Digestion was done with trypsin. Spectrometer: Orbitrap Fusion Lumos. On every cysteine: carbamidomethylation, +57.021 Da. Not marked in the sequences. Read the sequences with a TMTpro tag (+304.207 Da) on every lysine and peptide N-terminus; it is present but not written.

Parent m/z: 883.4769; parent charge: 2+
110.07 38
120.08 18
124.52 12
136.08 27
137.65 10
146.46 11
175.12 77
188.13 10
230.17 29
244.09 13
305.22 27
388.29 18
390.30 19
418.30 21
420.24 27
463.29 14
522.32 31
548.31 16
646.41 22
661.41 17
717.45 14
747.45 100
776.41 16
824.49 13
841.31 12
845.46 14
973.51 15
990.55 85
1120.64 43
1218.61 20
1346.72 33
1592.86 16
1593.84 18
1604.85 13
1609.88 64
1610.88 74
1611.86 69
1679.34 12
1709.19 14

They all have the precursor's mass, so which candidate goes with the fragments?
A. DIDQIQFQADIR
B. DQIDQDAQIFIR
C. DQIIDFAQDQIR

B; DQIDQDAQIFIR.

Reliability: 99%
Interpreted peaks:
120.08 → immonium F
175.12 → y(1)
305.22 → tag ion
420.24 → b(1)
548.31 → b(2)
747.45 → y(6)
776.41 → b(4)
845.46 → y(7)-NH3
973.51 → y(8)-NH3
990.55 → y(8)
1218.61 → b(8)
1346.72 → y(11)